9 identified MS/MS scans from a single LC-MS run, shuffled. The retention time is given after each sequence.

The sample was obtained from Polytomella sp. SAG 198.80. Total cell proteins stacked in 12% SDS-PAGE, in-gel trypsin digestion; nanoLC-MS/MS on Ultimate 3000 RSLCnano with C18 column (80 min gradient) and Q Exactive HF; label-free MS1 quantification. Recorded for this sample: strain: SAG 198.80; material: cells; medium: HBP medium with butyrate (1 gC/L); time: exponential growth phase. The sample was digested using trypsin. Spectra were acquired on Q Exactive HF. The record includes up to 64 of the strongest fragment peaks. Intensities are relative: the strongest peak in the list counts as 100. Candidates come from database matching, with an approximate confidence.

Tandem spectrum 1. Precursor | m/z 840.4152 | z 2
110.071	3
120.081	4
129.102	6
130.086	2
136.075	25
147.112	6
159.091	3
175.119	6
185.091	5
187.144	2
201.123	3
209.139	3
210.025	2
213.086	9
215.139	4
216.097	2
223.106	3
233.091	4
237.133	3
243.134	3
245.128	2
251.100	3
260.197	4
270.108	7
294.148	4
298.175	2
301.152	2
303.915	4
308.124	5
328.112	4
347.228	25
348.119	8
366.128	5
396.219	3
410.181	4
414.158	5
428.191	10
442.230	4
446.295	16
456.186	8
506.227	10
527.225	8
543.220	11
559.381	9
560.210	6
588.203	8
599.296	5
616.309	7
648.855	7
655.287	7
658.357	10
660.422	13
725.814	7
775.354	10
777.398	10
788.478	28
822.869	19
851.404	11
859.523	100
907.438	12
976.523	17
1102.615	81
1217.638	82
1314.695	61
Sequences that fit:
#1 YSDPDGWAQTIVSIK (0.99)
Fragment ions: [(129.10, "y1-H2O"), (130.09, "y1-NH3"), (136.08, "imm. Y"), (147.11, "y1"), (159.09, "imm. W"), (185.09, "int DP-CO"), (187.14, "int TI-CO"), (201.12, "int SI"), (213.09, "int DP"), (215.14, "int TI"), (223.11, "a2"), (233.09, "b2-H2O"), (251.10, "b2"), (260.20, "y2"), (270.11, "int PDG"), (328.11, "int DPD"), (347.23, "y3"), (348.12, "b3-H2O"), (366.13, "b3"), (446.30, "y4"), (456.19, "int PDGW"), (527.23, "int PDGWA"), (559.38, "y5"), (648.86, "y12-H2O 2+"), (660.42, "y6"), (788.48, "y7"), (859.52, "y8"), (1102.62, "y10"), (1217.64, "y11"), (1314.70, "y12")]
tR = 43.0 min

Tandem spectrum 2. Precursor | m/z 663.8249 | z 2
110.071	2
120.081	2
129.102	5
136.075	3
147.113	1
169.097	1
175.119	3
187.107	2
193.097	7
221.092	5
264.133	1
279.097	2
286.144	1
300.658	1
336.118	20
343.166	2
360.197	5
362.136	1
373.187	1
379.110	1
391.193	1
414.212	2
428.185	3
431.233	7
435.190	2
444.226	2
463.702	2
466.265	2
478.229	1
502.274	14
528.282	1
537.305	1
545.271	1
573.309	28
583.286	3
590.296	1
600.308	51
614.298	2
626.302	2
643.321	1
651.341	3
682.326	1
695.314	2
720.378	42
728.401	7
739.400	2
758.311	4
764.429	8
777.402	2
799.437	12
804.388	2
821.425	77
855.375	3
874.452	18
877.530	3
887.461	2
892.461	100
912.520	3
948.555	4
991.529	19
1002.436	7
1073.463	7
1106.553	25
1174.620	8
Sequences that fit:
#1 GYDVATFAAAGAGR (0.99)
Fragment ions: [(120.08, "imm. F"), (136.08, "imm. Y"), (175.12, "y1"), (193.10, "a2"), (221.09, "b2"), (279.10, "int YD"), (336.12, "b3"), (360.20, "y4"), (414.21, "y5-NH3"), (431.23, "y5"), (435.19, "b4"), (502.27, "y6"), (545.27, "y12-NH3 2+"), (573.31, "y7"), (626.30, "y13-H2O 2+"), (720.38, "y8"), (821.43, "y9"), (874.45, "y10-H2O"), (892.46, "y10"), (991.53, "y11"), (1106.55, "y12")]
tR = 26.4 min

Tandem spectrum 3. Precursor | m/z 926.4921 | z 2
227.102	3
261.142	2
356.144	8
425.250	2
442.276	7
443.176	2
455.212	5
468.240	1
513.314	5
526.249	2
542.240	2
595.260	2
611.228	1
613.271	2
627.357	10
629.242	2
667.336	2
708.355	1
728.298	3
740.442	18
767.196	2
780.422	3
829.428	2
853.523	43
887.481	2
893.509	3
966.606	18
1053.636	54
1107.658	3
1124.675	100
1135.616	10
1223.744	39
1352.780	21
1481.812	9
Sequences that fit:
#1 GESPEEVASILLNAPGLR (0.99)
Fragment ions: [(227.10, "int PE"), (356.14, "int PEE"), (425.25, "y4-NH3"), (442.28, "y4"), (443.18, "int ESPE"), (455.21, "int PEEV"), (513.31, "y5"), (526.25, "int PEEVA"), (611.23, "b6-H2O"), (627.36, "y6"), (629.24, "b6"), (728.30, "b7"), (740.44, "y7"), (853.52, "y8"), (966.61, "y9"), (1053.64, "y10"), (1107.66, "y11-NH3"), (1124.68, "y11"), (1223.74, "y12"), (1352.78, "y13"), (1481.81, "y14")]
tR = 57.4 min

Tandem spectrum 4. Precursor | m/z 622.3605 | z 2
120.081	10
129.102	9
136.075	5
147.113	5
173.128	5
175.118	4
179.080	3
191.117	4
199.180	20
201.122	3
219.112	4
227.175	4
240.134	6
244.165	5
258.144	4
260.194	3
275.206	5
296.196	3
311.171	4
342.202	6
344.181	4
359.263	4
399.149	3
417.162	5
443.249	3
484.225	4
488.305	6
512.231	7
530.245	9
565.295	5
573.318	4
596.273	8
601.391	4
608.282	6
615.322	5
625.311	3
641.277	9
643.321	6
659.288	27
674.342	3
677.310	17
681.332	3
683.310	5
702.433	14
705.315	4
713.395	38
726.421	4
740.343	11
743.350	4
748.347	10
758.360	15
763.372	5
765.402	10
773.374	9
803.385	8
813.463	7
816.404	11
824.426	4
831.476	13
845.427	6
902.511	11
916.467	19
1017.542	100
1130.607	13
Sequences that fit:
#1 IIDAETLEVIK (0.99)
Fragment ions: [(129.10, "y1-H2O"), (147.11, "y1"), (199.18, "a2"), (227.18, "b2"), (260.19, "y2"), (342.20, "b3"), (344.18, "int ETL"), (359.26, "y3"), (417.16, "int DAET"), (443.25, "y8-NH3 2+"), (488.31, "y4"), (601.39, "y5"), (625.31, "b6-H2O"), (643.32, "b6"), (702.43, "y6"), (813.46, "y7-H2O"), (831.48, "y7"), (902.51, "y8"), (1017.54, "y9"), (1130.61, "y10")]
tR = 35.1 min

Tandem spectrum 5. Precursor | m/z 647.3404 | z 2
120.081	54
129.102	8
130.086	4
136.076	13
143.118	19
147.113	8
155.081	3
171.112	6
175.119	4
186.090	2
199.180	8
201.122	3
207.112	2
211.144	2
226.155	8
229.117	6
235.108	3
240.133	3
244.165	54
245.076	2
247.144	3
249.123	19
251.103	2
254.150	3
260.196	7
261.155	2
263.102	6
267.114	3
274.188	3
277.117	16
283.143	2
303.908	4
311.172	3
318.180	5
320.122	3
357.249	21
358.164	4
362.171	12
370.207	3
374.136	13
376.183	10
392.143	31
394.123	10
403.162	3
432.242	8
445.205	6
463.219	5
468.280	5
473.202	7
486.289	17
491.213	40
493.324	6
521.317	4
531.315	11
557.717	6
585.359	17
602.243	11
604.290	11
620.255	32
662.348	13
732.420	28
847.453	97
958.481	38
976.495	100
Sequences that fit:
#1 GLFEDFVELPK (0.99)
Fragment ions: [(120.08, "imm. F"), (129.10, "y1-H2O"), (130.09, "y1-NH3"), (143.12, "a2"), (147.11, "y1"), (171.11, "b2"), (201.12, "int VE-CO"), (211.14, "int LP"), (226.16, "y2-H2O"), (229.12, "int VE"), (235.11, "int DF-CO"), (244.17, "y2"), (245.08, "int ED"), (247.14, "int FV"), (249.12, "int FE-CO"), (263.10, "int DF"), (277.12, "int FE"), (318.18, "b3"), (357.25, "y3"), (362.17, "int DFV"), (374.14, "int FED-H2O"), (376.18, "int FVE"), (392.14, "int FED"), (468.28, "y4-H2O"), (486.29, "y4"), (491.21, "int EDFV"), (585.36, "y5"), (732.42, "y6"), (847.45, "y7"), (958.48, "y8-H2O"), (976.50, "y8")]
tR = 52.7 min

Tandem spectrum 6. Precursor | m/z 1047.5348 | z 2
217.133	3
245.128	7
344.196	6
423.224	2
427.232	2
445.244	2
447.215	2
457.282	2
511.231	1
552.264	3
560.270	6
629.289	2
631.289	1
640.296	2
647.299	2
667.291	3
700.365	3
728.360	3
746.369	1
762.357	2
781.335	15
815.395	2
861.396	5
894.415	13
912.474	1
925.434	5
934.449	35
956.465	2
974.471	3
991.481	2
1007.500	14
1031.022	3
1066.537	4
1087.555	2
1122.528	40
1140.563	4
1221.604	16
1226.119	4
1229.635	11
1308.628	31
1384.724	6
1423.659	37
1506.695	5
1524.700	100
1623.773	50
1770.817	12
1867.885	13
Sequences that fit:
#1 LLPFVTDSVDLINDEFEK (0.99)
Fragment ions: [(217.13, "int PF-CO"), (245.13, "int PF"), (344.20, "int PFV"), (423.22, "y3"), (445.24, "int PFVT"), (457.28, "int LPFV"), (552.26, "y4"), (560.27, "int PFVTD"), (647.30, "int PFVTDS"), (667.29, "y5"), (781.34, "y6"), (894.42, "y7"), (925.43, "y16-H2O 2+"), (934.45, "y16 2+"), (1007.50, "y8"), (1087.56, "b10"), (1122.53, "y9"), (1221.60, "y10"), (1308.63, "y11"), (1423.66, "y12"), (1506.70, "y13-H2O"), (1524.70, "y13"), (1623.77, "y14"), (1770.82, "y15"), (1867.89, "y16")]
tR = 63.9 min

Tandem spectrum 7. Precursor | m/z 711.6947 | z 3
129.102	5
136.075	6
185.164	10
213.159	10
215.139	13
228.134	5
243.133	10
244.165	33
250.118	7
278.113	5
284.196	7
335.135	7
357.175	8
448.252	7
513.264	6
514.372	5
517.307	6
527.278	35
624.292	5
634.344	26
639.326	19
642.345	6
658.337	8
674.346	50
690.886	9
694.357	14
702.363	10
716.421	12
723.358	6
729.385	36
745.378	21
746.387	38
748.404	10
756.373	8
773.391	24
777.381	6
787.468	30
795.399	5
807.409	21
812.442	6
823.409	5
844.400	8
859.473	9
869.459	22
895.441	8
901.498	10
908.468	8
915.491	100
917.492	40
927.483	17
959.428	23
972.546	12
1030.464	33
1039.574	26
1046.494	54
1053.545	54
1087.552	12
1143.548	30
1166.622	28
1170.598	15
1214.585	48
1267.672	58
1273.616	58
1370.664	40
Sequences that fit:
#1 LENYGVALADADKATELDPK (0.99)
Fragment ions: [(129.10, "y1-H2O"), (136.08, "imm. Y"), (215.14, "a2"), (228.13, "int GVA"), (243.13, "b2"), (244.17, "y2"), (284.20, "int VAL"), (335.14, "int NYG"), (357.18, "b3"), (702.36, "y6"), (729.39, "y14 2+"), (756.37, "y7-NH3"), (773.39, "y7"), (807.41, "y16 2+"), (901.50, "y8"), (1046.49, "b10"), (1087.55, "y10"), (1214.59, "b12-H2O"), (1273.62, "y12")]
tR = 32.4 min

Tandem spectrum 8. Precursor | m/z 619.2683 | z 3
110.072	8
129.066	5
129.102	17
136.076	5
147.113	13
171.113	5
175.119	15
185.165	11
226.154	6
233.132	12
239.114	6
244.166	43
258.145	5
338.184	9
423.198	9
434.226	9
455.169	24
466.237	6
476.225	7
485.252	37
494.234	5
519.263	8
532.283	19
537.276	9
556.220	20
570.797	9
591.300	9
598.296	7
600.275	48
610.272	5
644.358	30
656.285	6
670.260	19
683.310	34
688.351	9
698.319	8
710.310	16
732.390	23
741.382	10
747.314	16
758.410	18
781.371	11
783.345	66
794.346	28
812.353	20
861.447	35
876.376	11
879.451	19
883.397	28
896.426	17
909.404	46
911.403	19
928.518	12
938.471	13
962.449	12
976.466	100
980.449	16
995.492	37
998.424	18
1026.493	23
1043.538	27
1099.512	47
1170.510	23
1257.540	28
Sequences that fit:
#1 AGAPTHSATDAEM(ox)DFYR (0.99)
Fragment ions: [(110.07, "imm. H"), (129.07, "b2"), (136.08, "imm. Y"), (175.12, "y1"), (338.18, "y2"), (485.25, "y3"), (600.28, "y4"), (747.31, "y5"), (883.40, "y7-CH4SO"), (909.40, "b10"), (980.45, "b11"), (998.42, "y8-CH4SO"), (1170.51, "y10-CH4SO"), (1257.54, "y11-CH4SO")]
tR = 14.1 min

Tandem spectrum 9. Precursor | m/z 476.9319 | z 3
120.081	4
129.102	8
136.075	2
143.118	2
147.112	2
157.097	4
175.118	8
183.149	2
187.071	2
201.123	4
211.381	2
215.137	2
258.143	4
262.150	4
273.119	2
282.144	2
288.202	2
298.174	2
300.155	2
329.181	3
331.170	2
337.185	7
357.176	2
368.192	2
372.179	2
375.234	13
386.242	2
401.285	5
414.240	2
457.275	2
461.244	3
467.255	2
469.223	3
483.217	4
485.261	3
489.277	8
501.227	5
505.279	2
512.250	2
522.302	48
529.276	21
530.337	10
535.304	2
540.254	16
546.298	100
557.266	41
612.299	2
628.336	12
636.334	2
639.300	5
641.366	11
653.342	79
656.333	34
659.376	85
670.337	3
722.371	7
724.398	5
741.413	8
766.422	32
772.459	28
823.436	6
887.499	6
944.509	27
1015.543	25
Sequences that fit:
#1 GVSGIAGDILGSQVR (0.99)
Fragment ions: [(129.10, "a2"), (157.10, "b2"), (175.12, "y1"), (258.14, "int SGI"), (273.12, "int GSQ"), (329.18, "int SGIA"), (357.18, "int IAGD"), (414.24, "b5"), (467.26, "b6-H2O"), (489.28, "y4"), (529.28, "y5-NH3"), (546.30, "y5"), (628.34, "y13-NH3 2+"), (639.30, "b8-H2O"), (641.37, "y6-H2O"), (659.38, "y6"), (772.46, "y7"), (887.50, "y8"), (944.51, "y9"), (1015.54, "y10")]
Another precursor seems to contribute: EGLMFLSR [z=2] - b2 187.07, y2 262.15, b3 300.16, y3 375.23, y4 522.30, y5 653.34, y6 766.42
tR = 36.3 min